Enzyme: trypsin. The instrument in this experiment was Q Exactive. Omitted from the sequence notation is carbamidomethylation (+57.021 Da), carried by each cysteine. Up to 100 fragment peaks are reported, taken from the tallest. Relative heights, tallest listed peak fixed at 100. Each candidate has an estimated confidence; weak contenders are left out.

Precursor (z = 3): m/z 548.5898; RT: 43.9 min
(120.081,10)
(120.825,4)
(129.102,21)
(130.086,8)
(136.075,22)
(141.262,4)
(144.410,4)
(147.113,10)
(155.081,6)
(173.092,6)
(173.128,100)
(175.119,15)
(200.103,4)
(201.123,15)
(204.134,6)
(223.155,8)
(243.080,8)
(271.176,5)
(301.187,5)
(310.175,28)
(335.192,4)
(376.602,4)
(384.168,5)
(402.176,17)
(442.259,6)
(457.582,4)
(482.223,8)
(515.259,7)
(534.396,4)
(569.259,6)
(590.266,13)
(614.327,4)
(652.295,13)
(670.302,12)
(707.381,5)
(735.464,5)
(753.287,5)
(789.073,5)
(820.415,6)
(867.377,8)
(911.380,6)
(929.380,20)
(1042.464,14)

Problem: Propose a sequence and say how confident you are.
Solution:
  SLYTHISGDTSGDYK (prob. 0.99)

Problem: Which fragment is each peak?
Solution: 129.102: y1-H2O | 130.086: y1-NH3 | 136.075: immonium Y | 147.113: y1 | 173.128: a2 | 201.123: b2 | 310.175: y2 | 384.168: y7-H2O²⁺ | 402.176: YTH internal | 482.223: y4 | 515.259: LYTH internal | 569.259: y5 | 590.266: y11²⁺ | 652.295: y6-H2O | 670.302: y6 | 911.380: y9-H2O | 929.380: y9 | 1042.464: y10

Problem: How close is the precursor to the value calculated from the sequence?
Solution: Against the calculated m/z of 548.5898, the error is +0.1 ppm.